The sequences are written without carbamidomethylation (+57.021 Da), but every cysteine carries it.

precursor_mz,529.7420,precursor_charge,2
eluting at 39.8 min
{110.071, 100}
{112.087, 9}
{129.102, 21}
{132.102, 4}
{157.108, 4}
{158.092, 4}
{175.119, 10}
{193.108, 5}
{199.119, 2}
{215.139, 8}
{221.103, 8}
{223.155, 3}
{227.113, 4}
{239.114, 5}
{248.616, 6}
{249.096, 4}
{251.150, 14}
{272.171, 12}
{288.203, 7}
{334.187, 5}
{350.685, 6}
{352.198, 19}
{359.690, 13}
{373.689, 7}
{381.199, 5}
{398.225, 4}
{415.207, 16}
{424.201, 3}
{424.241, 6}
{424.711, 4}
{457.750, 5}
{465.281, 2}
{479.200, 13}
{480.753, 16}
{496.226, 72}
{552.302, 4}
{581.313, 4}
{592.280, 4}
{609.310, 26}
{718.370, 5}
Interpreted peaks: 132.102 is y_1, 381.199 is b_3, 496.226 is b_4, 248.616 is b_4^2, 609.310 is b_5, 373.689 is b_6^2, 215.139 is y_2-98, 352.198 is y_3-98, 465.281 is y_4-98, 227.113 is b_2-17, 479.200 is b_4-17, 592.280 is b_5-17, 415.207 is b_7-98^2, 581.313 is a_5, 480.753 is precursor-98^2, 223.155 is LH-28 internal, 251.150 is LH internal, 110.071 is Imm-H, 112.087 is Imm-R-17
Rank 1: RSHDLHT(ph)L
ID confidence: 0.99
Next best: none close
Mods: phosphorylation on T7
Molecular formula: C41H68N15O16P
Monoisotopic mass: 1057.4706 Da
Bonds covered: 5 of 7
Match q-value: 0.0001
Source protein: Arf-GAP with coiled-coil, ANK repeat and PH domain-containing protein 1 (ACAP1, Q15027)
Protein positions: 733-740
Taxon: Homo sapiens
Order not shown by the fragments: R1-H3

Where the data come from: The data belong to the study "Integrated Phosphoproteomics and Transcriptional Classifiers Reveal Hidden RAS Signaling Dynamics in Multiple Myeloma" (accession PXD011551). Organism(s): Homo sapiens. Experimental condition: health: multiple myeloma; strain: MM.1S; extract: phosphopeptide enrichment (Fe3+-IMAC). Proteolysis was carried out with trypsin. Fragmentation was carried out by HCD, with Q Exactive Plus as the instrument.